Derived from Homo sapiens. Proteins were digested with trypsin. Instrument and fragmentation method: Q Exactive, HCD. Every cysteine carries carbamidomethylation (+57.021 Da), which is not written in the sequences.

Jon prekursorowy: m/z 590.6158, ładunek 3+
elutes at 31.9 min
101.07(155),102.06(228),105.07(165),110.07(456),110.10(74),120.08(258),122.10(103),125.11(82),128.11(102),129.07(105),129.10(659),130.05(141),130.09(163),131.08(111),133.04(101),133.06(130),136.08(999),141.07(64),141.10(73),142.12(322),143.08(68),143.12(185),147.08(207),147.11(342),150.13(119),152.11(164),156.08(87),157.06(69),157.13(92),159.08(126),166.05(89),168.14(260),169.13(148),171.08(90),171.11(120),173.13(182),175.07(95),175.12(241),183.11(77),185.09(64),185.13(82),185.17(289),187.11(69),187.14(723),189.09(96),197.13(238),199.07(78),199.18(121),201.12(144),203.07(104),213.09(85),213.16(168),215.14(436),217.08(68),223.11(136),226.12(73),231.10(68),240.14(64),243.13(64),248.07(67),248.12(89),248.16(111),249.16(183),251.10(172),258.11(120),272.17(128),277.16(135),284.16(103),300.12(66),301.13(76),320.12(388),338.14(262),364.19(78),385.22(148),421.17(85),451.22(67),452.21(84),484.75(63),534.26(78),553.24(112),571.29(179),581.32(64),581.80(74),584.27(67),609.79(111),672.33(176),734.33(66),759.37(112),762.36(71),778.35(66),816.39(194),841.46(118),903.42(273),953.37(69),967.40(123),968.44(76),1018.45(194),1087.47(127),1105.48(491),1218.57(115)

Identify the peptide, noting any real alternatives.
LTSSYLSDSGSTGEHTK, high

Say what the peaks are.
imm. E	102.06
imm. H	110.07
y(1)-H2O	129.10
y(1)-NH3	130.09
imm. Y	136.08
y(1)	147.11
a(2)	187.14
b(2)-H2O	197.13
b(2)	215.14
y(2)	248.16
b(3)-H2O	284.16
int(SSY-H2O)	320.12
int(SSY)	338.14
int(SYL)	364.19
y(3)	385.22
int(SSYL)	451.22
y(9)²⁺	452.21
b(5)-H2O	534.26
y(11)²⁺	553.24
y(5)	571.29
y(12)²⁺	609.79
y(6)	672.33
y(7)	759.37
y(15)²⁺	778.35
y(8)	816.39
y(9)	903.42
y(10)	1018.45
y(11)-H2O	1087.47
y(11)	1105.48
y(12)	1218.57

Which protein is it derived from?
Amino acid transporter heavy chain SLC3A2 (SLC3A2, P08195), residues 400 to 416.

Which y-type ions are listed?
y1, y2, y3, y5, y6, y7, y8, y9, y10, y11, y12 and y15.